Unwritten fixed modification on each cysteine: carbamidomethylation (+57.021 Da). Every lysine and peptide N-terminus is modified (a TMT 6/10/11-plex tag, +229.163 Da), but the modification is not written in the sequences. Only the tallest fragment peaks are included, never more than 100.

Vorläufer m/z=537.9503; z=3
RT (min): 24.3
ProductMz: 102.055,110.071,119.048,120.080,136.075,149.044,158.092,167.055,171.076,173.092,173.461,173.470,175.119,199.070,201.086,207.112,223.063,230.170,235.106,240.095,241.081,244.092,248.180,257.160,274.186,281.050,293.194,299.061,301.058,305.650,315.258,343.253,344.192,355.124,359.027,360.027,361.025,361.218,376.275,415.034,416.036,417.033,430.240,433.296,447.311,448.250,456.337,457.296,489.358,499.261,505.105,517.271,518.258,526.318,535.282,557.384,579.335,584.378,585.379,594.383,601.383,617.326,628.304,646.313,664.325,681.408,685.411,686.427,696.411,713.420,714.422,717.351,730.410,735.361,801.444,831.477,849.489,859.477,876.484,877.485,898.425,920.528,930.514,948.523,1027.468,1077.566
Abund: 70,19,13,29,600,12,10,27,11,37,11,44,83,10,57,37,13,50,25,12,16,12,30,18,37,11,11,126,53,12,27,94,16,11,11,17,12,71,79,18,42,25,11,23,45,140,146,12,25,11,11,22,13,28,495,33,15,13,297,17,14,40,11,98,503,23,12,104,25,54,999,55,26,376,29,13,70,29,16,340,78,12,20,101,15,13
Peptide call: ILEEYAESSSVR
Probability correct: 99%
Elemental formula: C67[13C]4H115N16[15N]O25; Monoisotopic mass: 1610.8355 Da; Error: -4.0 ppm; Matched intensity: 82%; Bond coverage: 11 of 11; Residues the ladder does not order: none
Matched peaks: 714.422 [b4], 136.075 [imm. Y], 664.325 [y6], 535.282 [y5], 735.361 [y7], 877.485 [b5], 585.379 [b3], 456.337 [b2], 448.250 [y4], 686.427 [a4], 948.523 [b6], 646.313 [y6-H2O], 343.253 [b1], 175.119 [y1], 898.425 [y8], 361.218 [y3], 102.055 [imm. E], 849.489 [a5], 201.086 [internal AE], 717.351 [y7-H2O], 230.170 [cleaved tag], 274.186 [y2], 207.112 [internal YA-CO], 173.092 [internal AE-CO], 557.384 [a3], 859.477 [b5-H2O], 315.258 [a1], 696.411 [b4-H2O], 235.106 [internal YA], 517.271 [y5-H2O], 930.514 [b6-H2O], 257.160 [y2-NH3], 344.192 [y3-NH3], 1027.468 [y9], 1077.566 [b7], 518.258 [y5-NH3], 920.528 [a6], 430.240 [y4-H2O], 158.092 [y1-NH3]

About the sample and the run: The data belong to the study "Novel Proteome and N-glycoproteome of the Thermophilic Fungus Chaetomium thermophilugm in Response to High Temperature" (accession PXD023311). The sample originates from Thermochaetoides thermophila. The peptides come from proteins digested with trypsin. Mass spectrometer Q Exactive Plus, fragmentation HCD.